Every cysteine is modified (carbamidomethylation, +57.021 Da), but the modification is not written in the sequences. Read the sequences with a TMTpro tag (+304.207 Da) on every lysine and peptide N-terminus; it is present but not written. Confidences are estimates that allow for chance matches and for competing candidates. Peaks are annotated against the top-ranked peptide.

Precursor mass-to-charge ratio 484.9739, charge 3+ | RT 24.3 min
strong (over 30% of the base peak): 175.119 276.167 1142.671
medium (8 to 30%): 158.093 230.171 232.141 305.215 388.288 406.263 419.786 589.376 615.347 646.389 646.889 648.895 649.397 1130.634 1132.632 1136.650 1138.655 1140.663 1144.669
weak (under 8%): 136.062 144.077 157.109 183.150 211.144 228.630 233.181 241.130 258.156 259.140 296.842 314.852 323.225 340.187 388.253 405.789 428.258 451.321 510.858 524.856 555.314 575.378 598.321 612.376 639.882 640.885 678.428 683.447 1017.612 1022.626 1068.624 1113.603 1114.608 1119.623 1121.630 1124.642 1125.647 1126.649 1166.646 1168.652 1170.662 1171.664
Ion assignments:
175.119,y(1)
276.167,y(2)
615.347,y(5)
406.263,b(1)
419.786,b(2)(2+)
524.856,b(4)(2+)
589.376,b(5)(2+)
157.109,y(1)-H2O
158.093,y(1)-NH3
258.156,y(2)-H2O
259.140,y(2)-NH3
598.321,y(5)-NH3
340.187,int(PLE)
305.215,cleaved tag
Putative peptide: TKPLETR
Confidence: secure
PTMs: only the fixed ones
Chemical formula: C52[13C]14H115N13[15N]4O18
Theoretical neutral mass: 1451.8957 Da
Precursor error: +2.9 ppm
Bonds covered: 5 of 6
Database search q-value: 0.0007
Protein match: 3-ketodihydrosphingosine reductase (Kdsr, Q6GV12)
Location: 230-236
Protein's organism: Mus musculus
Order not fixed by the main ion series: P3-L4

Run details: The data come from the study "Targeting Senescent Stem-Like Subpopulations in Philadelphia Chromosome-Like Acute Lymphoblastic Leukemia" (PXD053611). The sample was sourced from Mus musculus. The study looks for mechanisms of therapeutic escape in CRLF2-rearranged Ph-like acute lymphoblastic leukemia patient-derived xenografts treated in vivo with the JAK inhibitor ruxolitinib. Leukemia cells harvested at five treatment timepoints from two xenograft models were combined in one TMT16 phosphoproteomics pool. The pool was fractionated, and each run is one fraction. The protease used was trypsin. Spectra were recorded on Q Exactive HF using HCD fragmentation.